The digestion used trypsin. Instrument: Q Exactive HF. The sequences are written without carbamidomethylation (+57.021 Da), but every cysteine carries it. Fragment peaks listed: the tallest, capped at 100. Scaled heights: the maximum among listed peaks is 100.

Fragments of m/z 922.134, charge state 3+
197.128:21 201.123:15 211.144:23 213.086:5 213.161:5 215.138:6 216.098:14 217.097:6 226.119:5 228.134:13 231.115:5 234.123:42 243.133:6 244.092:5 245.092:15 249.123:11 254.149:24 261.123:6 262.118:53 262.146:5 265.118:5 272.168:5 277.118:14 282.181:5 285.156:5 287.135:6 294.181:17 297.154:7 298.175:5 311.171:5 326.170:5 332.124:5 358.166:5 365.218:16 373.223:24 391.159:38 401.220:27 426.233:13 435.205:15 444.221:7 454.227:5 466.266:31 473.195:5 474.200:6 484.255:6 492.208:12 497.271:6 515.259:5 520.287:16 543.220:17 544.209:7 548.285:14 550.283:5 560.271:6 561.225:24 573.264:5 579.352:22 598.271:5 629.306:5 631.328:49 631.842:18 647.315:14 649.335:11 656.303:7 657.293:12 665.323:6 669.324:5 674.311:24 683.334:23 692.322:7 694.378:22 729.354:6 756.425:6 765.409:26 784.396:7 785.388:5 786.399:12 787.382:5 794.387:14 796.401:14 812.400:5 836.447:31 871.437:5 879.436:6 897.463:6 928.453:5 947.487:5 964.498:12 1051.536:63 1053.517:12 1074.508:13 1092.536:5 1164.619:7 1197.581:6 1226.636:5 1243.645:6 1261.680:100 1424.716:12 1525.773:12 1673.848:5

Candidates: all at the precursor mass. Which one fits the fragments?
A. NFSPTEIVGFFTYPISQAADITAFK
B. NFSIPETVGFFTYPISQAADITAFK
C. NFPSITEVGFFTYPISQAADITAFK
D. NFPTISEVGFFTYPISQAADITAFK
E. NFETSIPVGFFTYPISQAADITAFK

Select E (NFETSIPVGFFTYPISQAADITAFK). Counting the matched b and y ions gives 15 for A, 15 for B, 15 for C, 15 for D and 18 for E.

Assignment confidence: firm, 99%
Identified fragments: 1261.680 = y12, 1051.536 = y10, 262.118 = b2, 234.123 = a2, 391.159 = b3, 836.447 = y8, 466.266 = y4, 765.409 = y7, 561.225 = b5-H2O, 254.149 = int. PVG, 674.311 = b6-H2O, 211.144 = int. IP, 579.352 = y5, 694.378 = y6, 197.128 = int. PV, 294.181 = y2, 365.218 = y3, 245.092 = b2-NH3, 201.123 = int. SI, 548.285 = int. PVGFF, 216.098 = int. SQ, 277.118 = int. FE, 1074.508 = b10-H2O, 426.233 = int. PISQ, 1424.716 = y13, 1525.773 = y14, 964.498 = y9, 492.208 = b4, 249.123 = int. FT, 649.335 = int. PVGFFT, 692.322 = b6, 1164.619 = y11, 215.138 = int. IT, 1243.645 = y12-H2O, 497.271 = int. PISQA, 474.200 = b4-H2O, 287.135 = int. SQA, 261.123 = int. YP, 928.453 = b9-NH3, 947.487 = y9-NH3, 1092.536 = b10, 298.175 = int. SIP, 265.118 = int. TY